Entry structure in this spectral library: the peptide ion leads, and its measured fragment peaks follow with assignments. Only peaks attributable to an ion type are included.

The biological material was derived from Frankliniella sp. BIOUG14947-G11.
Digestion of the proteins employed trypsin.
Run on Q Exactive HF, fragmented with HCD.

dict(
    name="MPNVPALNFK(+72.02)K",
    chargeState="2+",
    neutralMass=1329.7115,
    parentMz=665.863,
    peakList={120.081: (5, "imm F"), 129.102: (9, "y1-H2O"), 130.086: (4, "y1-NH3"), 147.113: (4, "y1"), 169.097: (3, "int. PA"), 169.133: (7, "int. VP-CO"), 197.128: (3, "int. VP"), 201.105: (5, "a2"), 212.103: (19, "int. PN"), 229.100: (9, "b2"), 311.170: (21, "int. PNV"), 343.143: (28, "b3"), 347.228: (5, "y2"), 414.216: (20, "a4"), 442.211: (17, "b4"), 445.260: (7, "y7^2"), 494.296: (5, "y3"), 600.341: (6, "y10^2"), 608.340: (4, "y4"), 657.345: (4, "prec-NH3^2"), 721.419: (3, "y5"), 743.404: (4, "int. PALNFK(+72.02)"), 792.462: (5, "y6"), 837.425: (3, "b8"), 872.493: (3, "y7-NH3"), 889.512: (100, "y7"), 988.578: (8, "y8"), 1102.619: (9, "y9"), 1199.674: (4, "y10")}
)
Estimated confidence: highly likely

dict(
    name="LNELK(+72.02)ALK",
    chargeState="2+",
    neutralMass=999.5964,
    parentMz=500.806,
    peakList={129.102: (16, "y1-H2O"), 130.086: (18, "y1-NH3"), 147.113: (40, "y1"), 200.139: (11, "a2"), 211.107: (28, "b2-NH3"), 228.134: (49, "b2"), 244.091: (10, "int. NE"), 260.196: (13, "y2"), 331.233: (18, "y3"), 340.150: (13, "b3-NH3"), 357.176: (14, "b3"), 385.244: (23, "int. LK(+72.02)A"), 425.239: (29, "int. ELK(+72.02)-H2O"), 443.250: (13, "int. ELK(+72.02)"), 531.349: (55, "y4"), 644.431: (49, "y5"), 755.464: (16, "y6-H2O"), 773.476: (100, "y6"), 870.492: (26, "y7-NH3"), 887.517: (90, "y7")}
)
Estimated confidence: highly likely

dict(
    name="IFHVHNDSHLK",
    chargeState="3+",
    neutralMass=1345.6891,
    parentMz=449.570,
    peakList={110.072: (100, "imm H"), 120.081: (66, "imm F"), 129.102: (34, "y1-H2O"), 130.086: (17, "y1-NH3"), 147.113: (18, "y1"), 233.165: (46, "a2"), 260.197: (14, "y2"), 362.853: (26, "y9^3"), 384.204: (33, "int. FHV"), 398.220: (13, "b3"), 411.876: (22, "y10^3"), 425.711: (17, "y7^2"), 484.287: (19, "y4"), 543.776: (65, "y9^2"), 599.313: (23, "y5"), 617.311: (80, "y10^2"), 713.357: (22, "y6"), 850.415: (81, "y7"), 949.482: (36, "y8")}
)
Estimated confidence: almost certain

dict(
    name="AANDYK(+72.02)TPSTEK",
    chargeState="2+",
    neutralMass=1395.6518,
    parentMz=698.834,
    peakList={143.081: (28, "b2"), 147.113: (24, "y1"), 372.151: (21, "b4"), 393.140: (17, "int. NDY"), 513.260: (16, "y8^2"), 561.288: (100, "y5"), 662.335: (90, "y6"), 862.451: (99, "y7"), 1025.512: (57, "y8"), 1140.545: (31, "y9"), 1254.595: (18, "y10")}
)
Estimated confidence: highly likely